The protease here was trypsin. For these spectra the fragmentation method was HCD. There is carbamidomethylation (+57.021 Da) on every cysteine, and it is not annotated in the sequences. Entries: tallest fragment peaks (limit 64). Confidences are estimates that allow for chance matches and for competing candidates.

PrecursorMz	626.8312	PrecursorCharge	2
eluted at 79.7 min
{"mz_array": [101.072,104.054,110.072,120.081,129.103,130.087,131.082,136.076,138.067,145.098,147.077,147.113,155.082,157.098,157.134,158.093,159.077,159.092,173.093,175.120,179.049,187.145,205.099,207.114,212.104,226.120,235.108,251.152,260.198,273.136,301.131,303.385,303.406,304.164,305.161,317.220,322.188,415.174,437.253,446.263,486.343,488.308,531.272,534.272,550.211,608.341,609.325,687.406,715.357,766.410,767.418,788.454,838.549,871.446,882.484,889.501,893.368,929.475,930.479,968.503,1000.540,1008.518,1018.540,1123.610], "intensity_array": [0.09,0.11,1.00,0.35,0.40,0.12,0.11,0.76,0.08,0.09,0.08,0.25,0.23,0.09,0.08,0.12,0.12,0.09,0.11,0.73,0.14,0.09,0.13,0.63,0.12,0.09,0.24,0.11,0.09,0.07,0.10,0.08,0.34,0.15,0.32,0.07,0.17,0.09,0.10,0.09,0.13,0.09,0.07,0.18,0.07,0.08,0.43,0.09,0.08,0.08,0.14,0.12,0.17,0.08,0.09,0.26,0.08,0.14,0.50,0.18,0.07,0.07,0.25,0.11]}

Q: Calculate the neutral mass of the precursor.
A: The value is 1251.648 Da, the product of (m/z − 1.00728) and 2.

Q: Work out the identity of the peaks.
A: 147.113: y1, 260.198: y2, 317.220: y3, 446.263: y4, 687.406: y6, 788.454: y7, 889.501: y8, 1018.540: y9, 235.108: b2, 129.103: y1-H2O, 130.087: y1-NH3, 1000.540: y9-H2O, 207.114: a2, 101.072: immonium Q, 136.076: immonium Y

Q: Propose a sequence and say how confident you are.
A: AYETTLQEGLK (0.90)

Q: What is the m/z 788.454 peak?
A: m/z 788.454 is labelled y7, which refers to the last 7 residues (TLQEGLK), charge 1+.